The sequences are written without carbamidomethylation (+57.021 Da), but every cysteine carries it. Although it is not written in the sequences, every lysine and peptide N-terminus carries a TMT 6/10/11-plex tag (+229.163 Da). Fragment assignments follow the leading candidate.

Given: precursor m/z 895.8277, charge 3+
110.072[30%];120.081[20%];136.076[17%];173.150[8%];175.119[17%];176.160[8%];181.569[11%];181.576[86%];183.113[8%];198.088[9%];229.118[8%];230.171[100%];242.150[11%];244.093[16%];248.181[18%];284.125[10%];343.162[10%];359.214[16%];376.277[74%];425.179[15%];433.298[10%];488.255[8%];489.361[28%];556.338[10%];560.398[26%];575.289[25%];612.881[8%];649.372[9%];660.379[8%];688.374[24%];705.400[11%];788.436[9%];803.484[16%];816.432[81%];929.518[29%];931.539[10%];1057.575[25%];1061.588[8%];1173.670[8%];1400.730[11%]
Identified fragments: intact tag 230.171, b5 816.432, y1 376.277, b6 929.518, y2 489.361, y3 560.398, b7 1057.575, b3 575.289, b4 688.374, b1 359.214, y5 803.484, internal QD 244.093, internal LQ 242.150, internal VQD 343.162, y6 931.539, a5 788.436, y8 1173.670, a4 660.379, b2 488.255, internal DI 229.118
Possible identities:
* EESLQIQVQDILEQNEALK - 0.99
Chemical formula: C111[13C]8H199N27[15N]2O40
Calculated mass: 2684.4638 Da
Share of listed intensity explained: 62%
Backbone bonds with an ion: 13 of 18
Protein: Kinectin (Ktn1, Q61595)
Taxon: Mus musculus
Precursor neutral mass: 2684.461 Da
Order taken from the database: V8-I11, L12-E13, N15-E16

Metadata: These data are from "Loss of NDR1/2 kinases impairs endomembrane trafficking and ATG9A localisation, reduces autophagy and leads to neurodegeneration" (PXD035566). This one is from Mus musculus. Proteins were proteolysed with trypsin. Instrument and fragmentation method: Orbitrap Eclipse, HCD.